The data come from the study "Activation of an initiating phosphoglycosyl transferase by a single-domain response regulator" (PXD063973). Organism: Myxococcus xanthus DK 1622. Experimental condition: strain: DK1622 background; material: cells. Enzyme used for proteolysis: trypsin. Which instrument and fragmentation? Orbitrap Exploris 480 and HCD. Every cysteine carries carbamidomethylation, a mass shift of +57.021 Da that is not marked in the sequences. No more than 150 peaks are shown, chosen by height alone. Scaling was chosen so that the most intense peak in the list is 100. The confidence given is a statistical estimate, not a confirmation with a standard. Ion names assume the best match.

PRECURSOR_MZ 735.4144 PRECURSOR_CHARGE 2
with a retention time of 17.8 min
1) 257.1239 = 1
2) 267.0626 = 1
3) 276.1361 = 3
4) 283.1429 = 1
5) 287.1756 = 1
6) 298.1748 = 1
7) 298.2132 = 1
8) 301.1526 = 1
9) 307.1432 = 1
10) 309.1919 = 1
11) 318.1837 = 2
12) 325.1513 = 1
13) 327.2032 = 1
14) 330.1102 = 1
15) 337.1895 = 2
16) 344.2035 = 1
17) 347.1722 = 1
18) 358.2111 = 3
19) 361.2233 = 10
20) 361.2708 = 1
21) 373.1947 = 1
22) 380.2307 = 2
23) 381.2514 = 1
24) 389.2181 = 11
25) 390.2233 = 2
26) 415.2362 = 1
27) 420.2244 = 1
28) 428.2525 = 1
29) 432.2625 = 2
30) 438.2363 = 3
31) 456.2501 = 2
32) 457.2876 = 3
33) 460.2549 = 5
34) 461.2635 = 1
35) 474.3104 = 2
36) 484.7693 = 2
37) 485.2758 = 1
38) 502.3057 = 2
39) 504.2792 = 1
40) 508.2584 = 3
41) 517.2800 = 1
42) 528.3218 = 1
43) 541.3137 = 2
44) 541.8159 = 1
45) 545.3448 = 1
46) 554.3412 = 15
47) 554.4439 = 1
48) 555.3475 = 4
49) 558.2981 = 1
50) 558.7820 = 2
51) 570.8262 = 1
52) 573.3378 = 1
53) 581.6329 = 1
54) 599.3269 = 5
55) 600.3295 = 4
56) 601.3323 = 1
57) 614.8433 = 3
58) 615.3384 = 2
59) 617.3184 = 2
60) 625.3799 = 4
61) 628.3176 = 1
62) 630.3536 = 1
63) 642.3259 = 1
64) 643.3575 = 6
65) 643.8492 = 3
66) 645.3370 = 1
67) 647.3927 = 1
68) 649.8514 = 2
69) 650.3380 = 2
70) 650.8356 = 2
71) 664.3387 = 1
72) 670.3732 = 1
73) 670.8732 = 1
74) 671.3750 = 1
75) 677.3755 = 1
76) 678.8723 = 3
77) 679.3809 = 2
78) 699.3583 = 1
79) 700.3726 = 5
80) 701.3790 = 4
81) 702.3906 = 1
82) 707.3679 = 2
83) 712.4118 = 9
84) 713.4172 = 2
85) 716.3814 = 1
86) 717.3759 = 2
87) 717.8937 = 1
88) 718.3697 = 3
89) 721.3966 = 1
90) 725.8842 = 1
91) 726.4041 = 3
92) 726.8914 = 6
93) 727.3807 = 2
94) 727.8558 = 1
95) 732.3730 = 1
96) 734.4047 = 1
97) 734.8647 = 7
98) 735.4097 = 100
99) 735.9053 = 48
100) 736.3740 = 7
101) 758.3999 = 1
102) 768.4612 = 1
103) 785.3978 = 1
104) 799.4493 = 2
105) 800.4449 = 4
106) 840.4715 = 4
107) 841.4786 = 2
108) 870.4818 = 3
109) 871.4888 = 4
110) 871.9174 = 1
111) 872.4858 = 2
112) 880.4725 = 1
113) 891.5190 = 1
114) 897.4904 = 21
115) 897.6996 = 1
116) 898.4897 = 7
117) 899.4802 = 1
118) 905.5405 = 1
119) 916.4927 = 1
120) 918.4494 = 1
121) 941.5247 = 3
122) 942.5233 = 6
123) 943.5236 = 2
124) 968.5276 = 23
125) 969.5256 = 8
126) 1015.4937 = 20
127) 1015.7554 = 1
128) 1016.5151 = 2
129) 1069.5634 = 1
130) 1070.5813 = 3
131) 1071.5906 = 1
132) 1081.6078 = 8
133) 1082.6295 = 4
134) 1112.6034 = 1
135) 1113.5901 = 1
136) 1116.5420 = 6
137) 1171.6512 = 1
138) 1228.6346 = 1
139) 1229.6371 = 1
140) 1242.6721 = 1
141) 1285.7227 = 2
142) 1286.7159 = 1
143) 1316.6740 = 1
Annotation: 457.29: y4 | 554.34: y5 | 625.38: y6 | 712.41: y7 | 840.47: y8 | 897.49: y9 | 968.53: y10 | 484.77: y10^2 | 1081.61: y11 | 541.31: y11^2 | 614.84: y12^2 | 1285.72: y13 | 643.36: y13^2 | 678.87: y14^2 | 389.22: b4 | 502.31: b5 | 573.34: b6 | 630.35: b7 | 916.49: b10 | 880.47: y9-17 | 361.22: a4 | 474.31: a5 | 545.34: a6 | 726.40: prec-18^2 | 726.89: prec-17^2 | 257.12: internal AGQ | 276.14: internal AGF | 318.18: internal GFI | 380.23: internal PPGK | 390.22: b4 M+1 | 485.28: y10^2 M+1 | 541.82: y11^2 M+1 | 555.35: y5 M+1 | 713.42: y7 M+1 | 841.48: y8 M+1 | 898.49: y9 M+1 | 969.53: y10 M+1 | 1286.72: y13 M+1
Top candidate: IAGFIAGQSAPPGKR (very high, 99%)
PTMs: none | Monoisotopic mass: 1468.8150 Da | Error: -0.5 ppm | Intensity explained: 34% | Cleavages seen: 11 of 14 | Protein: Succinate--CoA ligase [ADP-forming] subunit alpha (sucD, Q1D6I8) | Residues: 233-247 | Taxon: Myxococcus xanthus | Specificity: one end was not made by the enzyme | Residues whose order the peaks leave open: P12-R15